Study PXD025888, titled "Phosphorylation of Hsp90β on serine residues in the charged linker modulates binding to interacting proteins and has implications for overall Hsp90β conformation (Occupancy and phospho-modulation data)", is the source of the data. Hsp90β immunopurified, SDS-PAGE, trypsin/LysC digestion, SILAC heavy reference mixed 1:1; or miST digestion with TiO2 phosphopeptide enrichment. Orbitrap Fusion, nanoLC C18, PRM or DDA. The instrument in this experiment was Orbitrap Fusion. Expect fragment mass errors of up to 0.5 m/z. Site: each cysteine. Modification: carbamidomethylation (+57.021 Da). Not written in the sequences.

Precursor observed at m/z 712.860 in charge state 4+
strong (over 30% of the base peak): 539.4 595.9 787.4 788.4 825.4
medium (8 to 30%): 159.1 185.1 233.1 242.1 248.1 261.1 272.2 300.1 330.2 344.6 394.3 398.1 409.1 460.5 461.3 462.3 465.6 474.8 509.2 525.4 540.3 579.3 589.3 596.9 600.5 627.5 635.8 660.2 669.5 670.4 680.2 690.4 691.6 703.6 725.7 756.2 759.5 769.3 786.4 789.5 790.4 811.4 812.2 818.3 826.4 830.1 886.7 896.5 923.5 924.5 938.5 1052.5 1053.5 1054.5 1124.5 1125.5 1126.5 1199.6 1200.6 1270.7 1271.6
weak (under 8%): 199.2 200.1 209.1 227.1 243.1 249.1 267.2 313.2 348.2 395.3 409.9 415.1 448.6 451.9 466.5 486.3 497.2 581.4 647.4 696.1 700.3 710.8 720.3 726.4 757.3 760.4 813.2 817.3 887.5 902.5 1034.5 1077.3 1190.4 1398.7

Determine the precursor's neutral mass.
Subtract 1.00728 from the m/z and multiply the result by 4: 2847.411 Da.

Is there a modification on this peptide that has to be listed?
Yes. Modification entry: a heavy SILAC label on K17 and a heavy SILAC label on R23.

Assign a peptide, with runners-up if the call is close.
MEHVQADHELFLQAFEK[Label:13C(6)15N(2)]PTQIYR[Label:13C(6)15N(4)] 99%

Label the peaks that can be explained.
185.1: y1+, 233.1: a2+, 261.1: b2+, 313.2: b5++, 330.2: y2-H2O+, 348.2: y2+, 394.3: y6++, 398.1: b3+, 462.3: y7++, 474.8: b8++, 497.2: b4+, 539.4: b9++, 589.3: y4+, 595.9: b10++, 600.5: y9++, 635.8: y10++, 660.2: b11-H2O++, 669.5: b11++, 690.4: y5+, 700.3: y11++, 725.7: b12++, 756.2: y12++, 787.4: y6+, 788.4: y6+ isotope, 811.4: b7+, 825.4: b14++, 830.1: y13++, 886.7: y14++, 923.5: y7+, 924.5: y7+ isotope, 1034.5: y8-H2O+, 1052.5: y8+, 1053.5: y8+ isotope, 1077.3: b9+, 1190.4: b10+, 1199.6: y9+, 1200.6: y9+ isotope, 1270.7: y10+, 1271.6: y10+ isotope, 1398.7: y11+

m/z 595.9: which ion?
Assignment for m/z 595.9: b10++, i.e. the first 10 residues (MEHVQADHEL), charge 2+.